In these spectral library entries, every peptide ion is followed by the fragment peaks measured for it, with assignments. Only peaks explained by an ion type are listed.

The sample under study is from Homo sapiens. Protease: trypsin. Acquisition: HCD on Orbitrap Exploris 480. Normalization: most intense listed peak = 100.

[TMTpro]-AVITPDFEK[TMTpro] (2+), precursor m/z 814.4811
120.081 : 51 imm F; 305.214 : 100 cleaved tag; 312.192 : 13 int ITP; 348.256 : 29 a1+; 376.251 : 100 b1+; 411.260 : 12 int VITP; 447.325 : 11 a2+; 451.320 : 91 y1+
475.320 : 75 b2+; 580.363 : 20 y2+; 588.404 : 47 b3+; 689.451 : 38 b4+; 727.429 : 23 y3+; 901.533 : 13 b6+; 939.512 : 53 y5+; 1040.558 : 20 y6+
Reliability: confident

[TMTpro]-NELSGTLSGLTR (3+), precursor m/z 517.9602
112.087 : 10 imm R-NH3; 158.092 : 21 y1-NH3+; 175.119 : 86 y1+; 259.140 : 12 y2-NH3+; 305.214 : 82 cleaved tag; 365.707 : 9 y7-NH3++; 419.257 : 49 b1+; 446.272 : 22 y4+
520.305 : 23 a2+; 533.304 : 53 y5+; 548.300 : 100 b2+; 646.388 : 17 y6+; 661.384 : 22 b3+; 804.456 : 16 y8+; 873.479 : 9 y9-H2O+; 891.488 : 21 y9+
Reliability: confident